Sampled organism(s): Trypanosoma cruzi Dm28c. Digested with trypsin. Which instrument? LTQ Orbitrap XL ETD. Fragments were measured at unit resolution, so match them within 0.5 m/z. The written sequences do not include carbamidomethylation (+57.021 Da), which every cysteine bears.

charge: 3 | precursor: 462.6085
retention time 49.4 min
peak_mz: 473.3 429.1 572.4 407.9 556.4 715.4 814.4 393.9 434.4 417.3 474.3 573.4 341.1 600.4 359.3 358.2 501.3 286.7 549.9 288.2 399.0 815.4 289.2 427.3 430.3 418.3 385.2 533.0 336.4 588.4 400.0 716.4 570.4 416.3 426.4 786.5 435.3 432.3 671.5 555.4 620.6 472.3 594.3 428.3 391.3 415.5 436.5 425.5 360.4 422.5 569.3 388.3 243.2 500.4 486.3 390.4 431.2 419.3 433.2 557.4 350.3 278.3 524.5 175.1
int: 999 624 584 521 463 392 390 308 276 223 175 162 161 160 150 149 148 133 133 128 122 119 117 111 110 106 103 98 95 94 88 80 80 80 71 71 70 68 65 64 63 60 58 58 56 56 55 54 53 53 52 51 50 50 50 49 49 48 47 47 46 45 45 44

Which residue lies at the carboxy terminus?
It is arginine (R).

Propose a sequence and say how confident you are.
{"KTVTAVDVVNALR": "secure"}

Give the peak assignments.
473.3 [y(4)], 572.4 [y(5)], 407.9 [b(8)²⁺], 715.4 [b(7)], 814.4 [b(8)], 393.9 [y(7)²⁺], 434.4 [y(8)-H2O²⁺], 474.3 [y(4) M+1], 573.4 [y(5) M+1], 600.4 [b(6)], 359.3 [y(3)], 358.2 [b(7)²⁺], 501.3 [b(5)], 286.7 [y(5)²⁺], 549.9 [b(11)²⁺], 288.2 [y(2)], 815.4 [b(8) M+1], 336.4 [y(6)²⁺], 716.4 [b(7) M+1], 786.5 [y(7)], 671.5 [y(6)], 555.4 [y(5)-NH3], 360.4 [y(3) M+1], 175.1 [y(1)]

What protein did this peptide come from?
Histone H4 (TCDM_13771, V5BAE8), residues 78 to 90.